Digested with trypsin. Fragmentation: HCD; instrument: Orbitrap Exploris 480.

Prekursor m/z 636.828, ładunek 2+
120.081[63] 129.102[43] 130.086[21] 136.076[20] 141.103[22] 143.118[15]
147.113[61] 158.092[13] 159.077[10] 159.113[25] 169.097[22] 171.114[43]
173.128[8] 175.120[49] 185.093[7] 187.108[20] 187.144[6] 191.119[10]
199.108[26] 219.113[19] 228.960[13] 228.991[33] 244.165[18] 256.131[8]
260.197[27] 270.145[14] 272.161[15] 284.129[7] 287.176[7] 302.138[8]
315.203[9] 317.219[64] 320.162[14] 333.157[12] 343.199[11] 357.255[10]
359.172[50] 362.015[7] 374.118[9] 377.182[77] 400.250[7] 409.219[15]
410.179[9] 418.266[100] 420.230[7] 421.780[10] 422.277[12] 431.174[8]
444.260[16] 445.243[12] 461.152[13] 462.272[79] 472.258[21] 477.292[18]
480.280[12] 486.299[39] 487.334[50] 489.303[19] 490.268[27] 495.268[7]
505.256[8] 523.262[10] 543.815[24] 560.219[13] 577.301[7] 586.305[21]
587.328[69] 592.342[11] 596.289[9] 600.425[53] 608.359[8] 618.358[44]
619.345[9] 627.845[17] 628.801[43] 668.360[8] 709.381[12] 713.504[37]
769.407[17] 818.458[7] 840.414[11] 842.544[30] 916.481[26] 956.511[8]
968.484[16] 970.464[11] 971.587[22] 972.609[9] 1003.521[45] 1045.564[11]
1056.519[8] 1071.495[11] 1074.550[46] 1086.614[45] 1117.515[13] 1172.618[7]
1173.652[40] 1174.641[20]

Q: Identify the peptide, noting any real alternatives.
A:
- TPASFTSTYGLK | very strong

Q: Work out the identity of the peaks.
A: 462.272 y4-H2O, 317.219 y3, 120.081 Imm-F, 147.113 y1, 1074.550 y10, 171.114 a2, 129.102 y1-H2O, 260.197 y2, 199.108 b2, 916.481 y8, 586.305 y11²⁺, 130.086 y1-NH3, 136.076 Imm-Y, 769.407 y7, 270.145 b3, 480.280 y4, 668.360 y6, 256.131 internal PAS, 577.301 y11-H2O²⁺

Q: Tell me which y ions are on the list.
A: y1, y2, y3, y4, y6, y7, y8, y10 and y11.

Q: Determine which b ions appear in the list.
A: b2 and b3.

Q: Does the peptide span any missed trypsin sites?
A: There are none.

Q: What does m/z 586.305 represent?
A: mz=586.305; ion=y11²⁺; description=the last 11 residues (PASFTSTYGLK), charge 2+